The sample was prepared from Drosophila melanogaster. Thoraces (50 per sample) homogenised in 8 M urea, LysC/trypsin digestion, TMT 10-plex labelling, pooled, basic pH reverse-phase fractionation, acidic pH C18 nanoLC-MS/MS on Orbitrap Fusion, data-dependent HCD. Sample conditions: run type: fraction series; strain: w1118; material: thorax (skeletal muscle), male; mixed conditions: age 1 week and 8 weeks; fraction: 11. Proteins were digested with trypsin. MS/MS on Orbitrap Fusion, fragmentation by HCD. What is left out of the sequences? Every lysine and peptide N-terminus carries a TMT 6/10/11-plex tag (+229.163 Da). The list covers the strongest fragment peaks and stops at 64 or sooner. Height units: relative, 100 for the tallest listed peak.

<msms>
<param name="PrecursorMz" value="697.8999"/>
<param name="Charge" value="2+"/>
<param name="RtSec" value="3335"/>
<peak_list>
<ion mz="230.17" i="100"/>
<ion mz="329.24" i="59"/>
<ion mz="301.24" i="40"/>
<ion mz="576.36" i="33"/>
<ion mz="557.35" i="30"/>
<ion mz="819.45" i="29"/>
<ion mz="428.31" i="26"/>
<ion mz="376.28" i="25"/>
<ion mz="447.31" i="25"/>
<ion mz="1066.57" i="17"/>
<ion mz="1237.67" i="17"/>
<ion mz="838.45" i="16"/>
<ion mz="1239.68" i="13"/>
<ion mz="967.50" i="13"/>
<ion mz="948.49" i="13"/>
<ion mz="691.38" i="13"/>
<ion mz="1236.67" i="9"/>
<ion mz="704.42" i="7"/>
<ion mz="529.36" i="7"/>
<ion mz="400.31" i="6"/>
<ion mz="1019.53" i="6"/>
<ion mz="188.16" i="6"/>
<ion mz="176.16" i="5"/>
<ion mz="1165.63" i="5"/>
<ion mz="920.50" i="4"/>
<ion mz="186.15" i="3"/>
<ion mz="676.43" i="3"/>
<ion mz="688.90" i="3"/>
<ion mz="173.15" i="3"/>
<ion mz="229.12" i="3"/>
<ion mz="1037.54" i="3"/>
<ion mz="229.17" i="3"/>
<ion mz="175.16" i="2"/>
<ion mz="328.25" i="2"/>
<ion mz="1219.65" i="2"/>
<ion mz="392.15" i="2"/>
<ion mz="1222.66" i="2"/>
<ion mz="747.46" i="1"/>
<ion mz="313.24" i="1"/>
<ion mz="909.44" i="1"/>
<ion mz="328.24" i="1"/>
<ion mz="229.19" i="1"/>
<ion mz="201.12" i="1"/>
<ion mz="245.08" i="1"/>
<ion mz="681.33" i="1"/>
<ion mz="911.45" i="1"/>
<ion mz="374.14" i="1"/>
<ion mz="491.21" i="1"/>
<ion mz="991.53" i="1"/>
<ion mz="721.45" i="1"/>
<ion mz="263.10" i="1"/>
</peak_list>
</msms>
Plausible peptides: {"VVEFDEAK": 0.99}
Mods: only the fixed ones | Formula: C58[13C]8H105N11[15N]2O19 | Error: -0.5 ppm | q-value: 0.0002 | Protein: Ras-related protein Rab5 (Rab5, Q9V3I2) | Organism: Drosophila melanogaster | Neutral mass: 1393.785 Da | Residues whose order the peaks leave open: none
Peak annotations: 201.12: int VE-CO | 229.12: int VE | 230.17: tag ion | 245.08: int DE | 263.10: int FD | 301.24: a1 | 329.24: b1 | 374.14: int EFD-H2O | 376.28: y1 | 392.15: int EFD | 400.31: a2 | 428.31: b2 | 447.31: y2 | 491.21: int VEFD | 529.36: a3 | 557.35: b3 | 576.36: y3 | 676.43: a4 | 688.90: p-H2O^2 | 691.38: y4 | 704.42: b4 | 819.45: b5 | 838.45: y5 | 920.50: a6 | 948.49: b6 | 967.50: y6 | 991.53: a7 | 1019.53: b7 | 1066.57: y7